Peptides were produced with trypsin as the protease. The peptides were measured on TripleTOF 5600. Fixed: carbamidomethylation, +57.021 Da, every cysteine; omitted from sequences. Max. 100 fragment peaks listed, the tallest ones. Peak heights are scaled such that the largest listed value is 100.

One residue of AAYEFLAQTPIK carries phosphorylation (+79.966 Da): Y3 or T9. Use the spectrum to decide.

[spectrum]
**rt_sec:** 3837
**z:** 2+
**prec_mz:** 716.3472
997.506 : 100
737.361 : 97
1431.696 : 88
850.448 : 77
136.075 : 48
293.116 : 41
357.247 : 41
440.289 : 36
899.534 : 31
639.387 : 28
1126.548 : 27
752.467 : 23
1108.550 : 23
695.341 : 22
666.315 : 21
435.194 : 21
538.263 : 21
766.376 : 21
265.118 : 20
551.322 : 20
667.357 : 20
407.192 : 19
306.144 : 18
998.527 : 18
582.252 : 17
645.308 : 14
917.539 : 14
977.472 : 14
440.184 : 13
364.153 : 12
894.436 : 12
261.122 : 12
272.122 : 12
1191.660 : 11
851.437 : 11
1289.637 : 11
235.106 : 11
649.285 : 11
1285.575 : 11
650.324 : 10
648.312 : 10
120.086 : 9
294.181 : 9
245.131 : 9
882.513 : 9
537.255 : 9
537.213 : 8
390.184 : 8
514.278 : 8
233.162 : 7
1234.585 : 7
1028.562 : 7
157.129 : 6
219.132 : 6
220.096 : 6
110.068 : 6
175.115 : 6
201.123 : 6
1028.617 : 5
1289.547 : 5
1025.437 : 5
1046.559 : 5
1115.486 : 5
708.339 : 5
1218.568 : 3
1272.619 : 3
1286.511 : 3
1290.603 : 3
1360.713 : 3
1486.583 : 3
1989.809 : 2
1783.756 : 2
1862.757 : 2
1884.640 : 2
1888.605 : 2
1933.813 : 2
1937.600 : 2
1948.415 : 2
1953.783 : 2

A fit to y6 at 737.361, y7 at 850.448 and y8 at 997.506 is obtained with T9 and not with Y3. Site assignment: T9 (AAYEFLAQT(ph)PIK).

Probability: 0.99
Assignments: 997.506 -> y8, 737.361 -> y6, 1431.696 -> precursor, 850.448 -> y7, 136.075 -> immonium Y, 357.247 -> y3, 440.289 -> y4-H3PO4, 899.534 -> y8-H3PO4, 639.387 -> y6-H3PO4, 1126.548 -> y9, 752.467 -> y7-H3PO4, 1108.550 -> y9-H2O, 695.341 -> b6, 666.315 -> y5, 435.194 -> b4, 538.263 -> y4, 766.376 -> b7, 667.357 -> precursor-H3PO4²⁺, 407.192 -> a4, 306.144 -> b3, 582.252 -> b5, 645.308 -> y10²⁺, 977.472 -> b9-H3PO4, 440.184 -> int(YEF), 894.436 -> b8, 1191.660 -> y10-H3PO4, 1289.637 -> y10, 235.106 -> int(AY), 649.285 -> y5-NH3, 1285.575 -> b11, 648.312 -> y5-H2O, 1028.562 -> y9-H3PO4